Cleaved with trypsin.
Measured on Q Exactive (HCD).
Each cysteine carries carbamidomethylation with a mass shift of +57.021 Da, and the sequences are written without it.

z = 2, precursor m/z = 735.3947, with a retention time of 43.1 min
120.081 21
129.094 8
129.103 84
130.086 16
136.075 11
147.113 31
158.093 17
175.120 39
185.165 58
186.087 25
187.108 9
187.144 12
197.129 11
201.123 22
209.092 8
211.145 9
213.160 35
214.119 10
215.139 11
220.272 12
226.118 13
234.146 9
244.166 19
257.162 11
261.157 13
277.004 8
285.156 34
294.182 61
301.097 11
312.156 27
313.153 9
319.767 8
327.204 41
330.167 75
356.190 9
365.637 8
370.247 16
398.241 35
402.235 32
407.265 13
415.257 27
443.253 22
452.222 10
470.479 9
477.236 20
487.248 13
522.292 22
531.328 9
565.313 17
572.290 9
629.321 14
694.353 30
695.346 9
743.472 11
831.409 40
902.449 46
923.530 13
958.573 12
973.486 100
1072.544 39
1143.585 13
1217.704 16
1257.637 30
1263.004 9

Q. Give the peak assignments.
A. 136.075: imm(Y) | 158.093: y1-NH3 | 175.120: y1 | 185.165: a2 | 186.087: internal-NA | 213.160: b2 | 214.119: internal-VN | 285.156: internal-VNA | 327.204: b3 | 356.190: internal-NAVA | 370.247: a4 | 398.241: b4 | 452.222: y3 | 487.248: y8++ | 565.313: y4 | 572.290: y10++ | 629.321: y11++ | 694.353: y5 | 831.409: y6 | 902.449: y7 | 973.486: y8 | 1072.544: y9 | 1143.585: y10 | 1257.637: y11

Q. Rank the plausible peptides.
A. IVNAVAAHEIYNR (confidence 0.99)

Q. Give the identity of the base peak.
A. The peak at m/z 973.486 belongs to y8, i.e. the last 8 residues (AAHEIYNR), charge 1+.